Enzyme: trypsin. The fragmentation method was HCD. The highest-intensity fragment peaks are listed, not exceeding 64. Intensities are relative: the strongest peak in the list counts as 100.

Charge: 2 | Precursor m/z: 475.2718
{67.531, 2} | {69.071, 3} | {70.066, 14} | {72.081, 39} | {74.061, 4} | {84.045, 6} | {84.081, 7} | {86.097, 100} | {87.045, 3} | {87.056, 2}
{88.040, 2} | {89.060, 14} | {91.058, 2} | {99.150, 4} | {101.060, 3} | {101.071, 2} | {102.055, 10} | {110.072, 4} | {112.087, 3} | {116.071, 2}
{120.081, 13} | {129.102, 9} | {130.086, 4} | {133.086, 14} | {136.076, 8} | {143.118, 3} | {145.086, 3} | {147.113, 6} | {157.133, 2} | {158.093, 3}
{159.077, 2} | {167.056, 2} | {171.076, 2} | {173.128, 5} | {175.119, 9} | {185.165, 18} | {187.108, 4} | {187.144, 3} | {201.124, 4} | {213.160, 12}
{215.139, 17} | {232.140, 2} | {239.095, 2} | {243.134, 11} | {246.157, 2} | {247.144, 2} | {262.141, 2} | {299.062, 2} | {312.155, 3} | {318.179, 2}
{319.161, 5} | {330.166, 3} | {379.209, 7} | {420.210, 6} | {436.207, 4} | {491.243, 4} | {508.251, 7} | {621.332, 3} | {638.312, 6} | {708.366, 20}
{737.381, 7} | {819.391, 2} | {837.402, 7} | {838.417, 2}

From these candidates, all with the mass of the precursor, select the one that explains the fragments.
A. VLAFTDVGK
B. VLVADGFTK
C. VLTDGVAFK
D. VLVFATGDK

D; VLVFATGDK.

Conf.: 99%
Assignments: 72.081 [imm V], 74.061 [imm T], 84.081 [imm K-NH3], 86.097 [imm L/I], 88.040 [imm D], 120.081 [imm F], 129.102 [y1-H2O], 130.086 [y1-NH3], 147.113 [y1], 159.077 [int. TG], 185.165 [a2], 213.160 [b2], 247.144 [int. VF], 262.141 [y2], 318.179 [int. VFA], 319.161 [y3], 420.210 [y4], 491.243 [y5], 638.312 [y6], 737.381 [y7]
Another precursor seems to contribute: IESIEFGR, 2+, precursor 475.75. Ions: 175.119 [y1], 232.140 [y2], 243.134 [b2], 330.166 [b3], 379.209 [y3], 508.251 [y4], 621.332 [y5], 708.366 [y6]